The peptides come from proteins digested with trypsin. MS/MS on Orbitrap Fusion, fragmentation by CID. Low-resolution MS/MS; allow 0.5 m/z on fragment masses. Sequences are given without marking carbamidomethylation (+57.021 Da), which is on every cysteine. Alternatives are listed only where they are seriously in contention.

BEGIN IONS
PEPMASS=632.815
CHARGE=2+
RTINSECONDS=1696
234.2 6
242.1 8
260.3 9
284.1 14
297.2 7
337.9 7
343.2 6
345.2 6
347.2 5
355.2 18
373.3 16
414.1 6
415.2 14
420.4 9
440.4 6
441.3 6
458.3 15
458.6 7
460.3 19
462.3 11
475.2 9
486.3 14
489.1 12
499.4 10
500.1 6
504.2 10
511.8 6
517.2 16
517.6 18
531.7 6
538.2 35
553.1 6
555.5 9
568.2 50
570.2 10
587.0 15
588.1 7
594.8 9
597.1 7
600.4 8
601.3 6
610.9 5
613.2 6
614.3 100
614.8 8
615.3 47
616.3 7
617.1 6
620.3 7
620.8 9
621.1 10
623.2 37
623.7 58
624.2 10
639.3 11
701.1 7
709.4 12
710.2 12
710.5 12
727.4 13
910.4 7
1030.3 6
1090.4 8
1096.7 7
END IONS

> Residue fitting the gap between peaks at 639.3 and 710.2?
Difference 70.9, in line with alanine (A) (residue mass 71.0).

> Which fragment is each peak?
mz,ion
441.3,y3
538.2,y4
639.3,y5
710.2,y6
910.4,y8
1096.7,y10
355.2,b4
555.5,b6
727.4,b8
1090.4,b11
709.4,b8-H2O
414.1,a5
623.7,prec-H2O 2+

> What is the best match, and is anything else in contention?
APADSLATPHER
ID confidence: confident, 99%

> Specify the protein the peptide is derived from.
LsmAD domain-containing protein (AB1Y20_023611, A0AB34JE63), residues 24 to 35.

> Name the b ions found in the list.
b4, b6, b8 and b11.

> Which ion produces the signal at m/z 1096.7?
m/z 1096.7 is y10: the last 10 residues (ADSLATPHER), charge 1+.

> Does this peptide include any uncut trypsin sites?
Count: 0.